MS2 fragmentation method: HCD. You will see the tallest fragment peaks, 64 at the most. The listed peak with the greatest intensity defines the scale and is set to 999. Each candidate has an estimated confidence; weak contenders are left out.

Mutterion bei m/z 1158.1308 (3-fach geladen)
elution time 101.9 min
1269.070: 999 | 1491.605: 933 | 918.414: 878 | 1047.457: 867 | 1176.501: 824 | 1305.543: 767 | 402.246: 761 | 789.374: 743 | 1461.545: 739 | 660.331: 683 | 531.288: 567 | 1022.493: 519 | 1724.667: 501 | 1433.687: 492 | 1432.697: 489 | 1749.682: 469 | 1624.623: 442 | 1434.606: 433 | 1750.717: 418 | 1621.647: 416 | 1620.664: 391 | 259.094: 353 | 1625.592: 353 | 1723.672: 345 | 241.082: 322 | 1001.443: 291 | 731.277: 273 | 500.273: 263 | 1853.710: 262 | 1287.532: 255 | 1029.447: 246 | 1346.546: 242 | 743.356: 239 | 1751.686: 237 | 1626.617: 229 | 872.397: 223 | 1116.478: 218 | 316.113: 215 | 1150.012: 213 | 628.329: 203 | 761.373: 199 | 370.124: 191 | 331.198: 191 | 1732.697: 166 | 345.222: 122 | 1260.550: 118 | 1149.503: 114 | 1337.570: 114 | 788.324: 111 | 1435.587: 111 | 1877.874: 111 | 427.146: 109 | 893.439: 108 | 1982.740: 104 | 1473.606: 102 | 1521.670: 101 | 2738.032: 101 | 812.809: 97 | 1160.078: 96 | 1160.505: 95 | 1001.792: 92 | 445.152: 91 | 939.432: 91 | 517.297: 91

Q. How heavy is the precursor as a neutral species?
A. Applying (m/z − 1.00728) × 3 yields 3471.371 Da.

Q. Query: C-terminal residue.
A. R = arginine.

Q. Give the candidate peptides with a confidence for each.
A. KEEIQDEEDDDDYVEEGEEEEEEEEGGLR
Assignment confidence: 0.99

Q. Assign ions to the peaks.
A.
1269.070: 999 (n/a) | 1491.605: 933 (y13) | 918.414: 878 (y8) | 1047.457: 867 (y9) | 1176.501: 824 (y10) | 1305.543: 767 (y11) | 402.246: 761 (y4) | 789.374: 743 (y7) | 1461.545: 739 (b12) | 660.331: 683 (y6) | 531.288: 567 (y5) | 1022.493: 519 (n/a) | 1724.667: 501 (b14 13C) | 1433.687: 492 (n/a) | 1432.697: 489 (n/a) | 1749.682: 469 (y15) | 1624.623: 442 (b13) | 1434.606: 433 (n/a) | 1750.717: 418 (n/a) | 1621.647: 416 (n/a) | 1620.664: 391 (y14) | 259.094: 353 (internal-EE) | 1625.592: 353 (n/a) | 1723.672: 345 (b14) | 241.082: 322 (internal-EE-H2O) | 1001.443: 291 (b8) | 731.277: 273 (b12 2+) | 500.273: 263 (b4) | 1853.710: 262 (n/a) | 1287.532: 255 (y11-H2O) | 1029.447: 246 (y9-H2O) | 1346.546: 242 (n/a) | 743.356: 239 (b6) | 1751.686: 237 (n/a) | 1626.617: 229 (n/a) | 872.397: 223 (b7) | 1116.478: 218 (b9) | 316.113: 215 (internal-EEG) | 1150.012: 213 (n/a) | 628.329: 203 (b5) | 761.373: 199 (n/a) | 370.124: 191 (n/a) | 331.198: 191 (n/a) | 1732.697: 166 (n/a) | 345.222: 122 (y3) | 1260.550: 118 (n/a) | 1149.503: 114 (n/a) | 1337.570: 114 (n/a) | 788.324: 111 (n/a) | 1435.587: 111 (n/a) | 1877.874: 111 (n/a) | 427.146: 109 (n/a) | 893.439: 108 (n/a) | 1982.740: 104 (n/a) | 1473.606: 102 (y13-H2O) | 1521.670: 101 (n/a) | 2738.032: 101 (n/a) | 812.809: 97 (b13 2+) | 1160.078: 96 (n/a) | 1160.505: 95 (n/a) | 1001.792: 92 (n/a) | 445.152: 91 (n/a) | 939.432: 91 (n/a) | 517.297: 91 (n/a)

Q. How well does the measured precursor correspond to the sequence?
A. The error is +2.9 ppm, given a calculated m/z of 1158.1274.

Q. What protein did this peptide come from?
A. Acidic leucine-rich nuclear phosphoprotein 32 family member E (ANP32E, Q9BTT0), residues 223 to 251.